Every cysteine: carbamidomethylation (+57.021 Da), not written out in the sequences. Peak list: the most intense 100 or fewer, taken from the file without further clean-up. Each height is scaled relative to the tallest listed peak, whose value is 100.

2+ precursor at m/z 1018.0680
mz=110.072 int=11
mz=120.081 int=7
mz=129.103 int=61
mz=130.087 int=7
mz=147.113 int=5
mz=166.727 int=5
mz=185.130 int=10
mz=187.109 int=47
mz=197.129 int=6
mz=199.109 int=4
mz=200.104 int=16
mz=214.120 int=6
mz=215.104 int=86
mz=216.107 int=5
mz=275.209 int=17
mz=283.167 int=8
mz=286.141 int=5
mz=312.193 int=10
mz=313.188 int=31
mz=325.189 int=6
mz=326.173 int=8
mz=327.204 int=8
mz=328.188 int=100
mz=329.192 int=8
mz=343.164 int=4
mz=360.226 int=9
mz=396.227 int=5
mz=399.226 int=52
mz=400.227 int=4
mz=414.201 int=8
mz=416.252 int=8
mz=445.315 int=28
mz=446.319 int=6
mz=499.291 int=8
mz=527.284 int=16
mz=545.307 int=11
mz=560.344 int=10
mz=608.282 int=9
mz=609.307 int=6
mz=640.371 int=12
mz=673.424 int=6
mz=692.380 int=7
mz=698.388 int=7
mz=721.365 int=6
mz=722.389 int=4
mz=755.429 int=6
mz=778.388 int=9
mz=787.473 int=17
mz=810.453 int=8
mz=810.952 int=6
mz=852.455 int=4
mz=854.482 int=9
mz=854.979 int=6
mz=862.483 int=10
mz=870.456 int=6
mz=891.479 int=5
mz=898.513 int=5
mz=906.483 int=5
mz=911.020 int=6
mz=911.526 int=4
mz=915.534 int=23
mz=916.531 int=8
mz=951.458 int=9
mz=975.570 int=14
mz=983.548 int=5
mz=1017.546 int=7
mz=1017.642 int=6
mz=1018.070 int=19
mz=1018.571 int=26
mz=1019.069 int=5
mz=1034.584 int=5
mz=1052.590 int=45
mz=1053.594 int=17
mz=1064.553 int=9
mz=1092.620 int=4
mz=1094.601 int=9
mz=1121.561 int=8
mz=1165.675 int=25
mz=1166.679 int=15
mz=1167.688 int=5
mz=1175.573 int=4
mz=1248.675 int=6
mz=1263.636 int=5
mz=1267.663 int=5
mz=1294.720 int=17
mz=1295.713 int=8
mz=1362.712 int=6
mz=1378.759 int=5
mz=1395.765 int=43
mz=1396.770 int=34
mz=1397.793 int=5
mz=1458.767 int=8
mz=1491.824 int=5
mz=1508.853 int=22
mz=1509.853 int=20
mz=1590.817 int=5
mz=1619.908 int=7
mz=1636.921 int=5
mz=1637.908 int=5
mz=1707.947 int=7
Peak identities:
328.19 → b3
215.10 → b2
129.10 → y1-18
399.23 → b4
187.11 → a2
1052.59 → y9
1395.77 → y12
1396.77 → y12 isotope
313.19 → internal LAQ
445.32 → y4
1018.57 → p^2 isotope
1165.68 → y10
915.53 → y8
1508.85 → y13
1509.85 → y13 isotope
1018.07 → p^2
1053.59 → y9 isotope
275.21 → y2
787.47 → y7
1294.72 → y11
200.10 → internal AQ
527.28 → b5
1166.68 → y10 isotope
640.37 → b6
110.07 → immonium H
560.34 → y5
185.13 → internal LA
854.48 → y15^2
1458.77 → b13-17
329.19 → b3 isotope
1295.71 → y11 isotope
810.45 → y14-17^2
916.53 → y8 isotope
499.29 → a5
698.39 → y12^2
1707.95 → y15
130.09 → y1-17
673.42 → y6
1362.71 → b12
1248.68 → b11
446.32 → y4 isotope
911.02 → y16^2
870.46 → b8
854.98 → y15^2 isotope
810.95 → y14-17^2 isotope
1167.69 → y10 2nd isotope
147.11 → y1
1590.82 → b14
286.14 → internal LDG
1019.07 → p^2 2nd isotope
898.51 → y8-17
1034.58 → y9-18
1636.92 → y14
216.11 → b2 isotope
1491.82 → y13-17
983.55 → b9
400.23 → b4 isotope
852.46 → b8-18
343.16 → internal NLD
911.53 → y16^2 isotope
Peptide: DVLAQITELHQNLDGLKK (confidence 0.99)
Chemical formula: C89H151N25O29 | Theoretical neutral mass: 2034.1110 Da | Precursor mass error: +5.2 ppm | Matched intensity: 78% | Protein: Laminin subunit alpha-2 (LAMA2, P24043) | Precursor neutral mass: 2034.121 Da | Order taken from the database: D1-V2, G15-L16

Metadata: The material is from Homo sapiens. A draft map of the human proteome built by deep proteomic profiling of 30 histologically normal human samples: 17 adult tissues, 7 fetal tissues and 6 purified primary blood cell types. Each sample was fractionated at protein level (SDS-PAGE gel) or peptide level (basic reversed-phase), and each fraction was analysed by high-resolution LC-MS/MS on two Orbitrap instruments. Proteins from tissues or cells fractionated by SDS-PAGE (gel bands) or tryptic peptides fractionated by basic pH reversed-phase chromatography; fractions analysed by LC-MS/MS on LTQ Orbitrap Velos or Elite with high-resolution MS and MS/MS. Experimental condition: clinical group: histologically normal; time: adult; material: heart; extract: basic reversed-phase peptide fractionation; method: basic reversed-phase fractionation, LTQ Orbitrap Velos; fraction: 16. Enzyme: trypsin. The spectra were recorded with HCD fragmentation.